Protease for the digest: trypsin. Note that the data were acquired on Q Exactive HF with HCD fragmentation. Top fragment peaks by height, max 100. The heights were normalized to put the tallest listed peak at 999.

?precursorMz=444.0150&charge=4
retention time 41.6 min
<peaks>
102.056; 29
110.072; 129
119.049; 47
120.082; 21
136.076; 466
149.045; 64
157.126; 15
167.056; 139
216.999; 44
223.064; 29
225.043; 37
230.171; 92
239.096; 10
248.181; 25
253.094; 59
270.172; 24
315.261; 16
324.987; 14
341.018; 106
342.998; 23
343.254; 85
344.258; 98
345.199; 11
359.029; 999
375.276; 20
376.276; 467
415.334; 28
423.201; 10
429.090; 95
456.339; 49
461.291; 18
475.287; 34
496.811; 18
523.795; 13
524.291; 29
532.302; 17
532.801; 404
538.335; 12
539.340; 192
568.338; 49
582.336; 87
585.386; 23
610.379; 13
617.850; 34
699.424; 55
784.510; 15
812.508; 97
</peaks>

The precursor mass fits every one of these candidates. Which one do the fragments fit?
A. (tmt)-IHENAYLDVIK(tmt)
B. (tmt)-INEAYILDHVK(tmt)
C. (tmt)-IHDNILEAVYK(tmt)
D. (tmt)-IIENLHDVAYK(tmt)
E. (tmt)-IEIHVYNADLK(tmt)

D, peptide (tmt)-IIENLHDVAYK(tmt).

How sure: 99%
Marked peaks:
102.06: E immonium
110.07: H immonium
136.08: Y immonium
230.17: intact tag
253.09: internal HD
270.17: y2++
315.26: a1
343.25: b1
376.28: y1
423.20: internal HDVA
456.34: b2
475.29: b6++
523.80: b7-H2O++
524.29: b7-NH3++
532.80: b7++
539.34: y2
582.34: b8++
585.39: b3
610.38: y3
617.85: b9++
699.42: b4
784.51: a5
812.51: b5